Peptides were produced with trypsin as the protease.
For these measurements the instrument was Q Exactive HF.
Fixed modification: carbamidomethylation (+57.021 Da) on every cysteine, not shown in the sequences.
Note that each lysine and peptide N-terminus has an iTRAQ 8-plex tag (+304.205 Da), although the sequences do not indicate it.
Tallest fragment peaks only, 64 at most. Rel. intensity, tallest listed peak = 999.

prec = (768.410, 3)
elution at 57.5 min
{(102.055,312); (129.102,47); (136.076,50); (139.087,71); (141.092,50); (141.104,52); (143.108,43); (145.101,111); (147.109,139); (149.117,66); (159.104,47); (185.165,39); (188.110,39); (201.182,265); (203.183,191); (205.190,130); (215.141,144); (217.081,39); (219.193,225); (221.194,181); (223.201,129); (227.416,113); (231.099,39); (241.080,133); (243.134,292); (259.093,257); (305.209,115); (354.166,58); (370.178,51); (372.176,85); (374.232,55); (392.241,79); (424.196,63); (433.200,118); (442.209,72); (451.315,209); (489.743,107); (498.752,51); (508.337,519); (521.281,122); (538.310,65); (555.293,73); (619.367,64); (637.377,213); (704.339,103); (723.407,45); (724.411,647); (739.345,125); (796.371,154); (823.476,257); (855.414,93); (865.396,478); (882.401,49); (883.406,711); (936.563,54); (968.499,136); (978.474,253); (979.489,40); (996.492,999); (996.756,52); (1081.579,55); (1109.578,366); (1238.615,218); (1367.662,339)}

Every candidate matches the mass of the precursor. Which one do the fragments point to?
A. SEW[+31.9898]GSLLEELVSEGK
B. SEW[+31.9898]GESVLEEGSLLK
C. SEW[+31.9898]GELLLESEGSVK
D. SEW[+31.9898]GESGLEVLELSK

Answer A: SEW[+31.9898]GSLLEELVSEGK. Number of matched b and y ions: 15 for A, 5 for B, 6 for C and 5 for D.

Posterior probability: 90%
Peaks accounted for:
imm(E)	102.055
int SE	217.081
int EE-H2O	241.080
int LE	243.134
int EE	259.093
cleaved tag	305.209
int LEE-H2O	354.166
int LEE	372.176
b(1)	392.241
y(1)	451.315
y(2)	508.337
b(2)	521.281
y(3)-H2O	619.367
y(3)	637.377
y(4)	724.411
b(3)	739.345
b(4)	796.371
y(5)	823.476
a(5)	855.414
b(5)-H2O	865.396
b(5)	883.406
y(6)	936.563
a(6)	968.499
b(6)-H2O	978.474
b(6)	996.492
a(7)	1081.579
b(7)	1109.578
b(8)	1238.615
b(9)	1367.662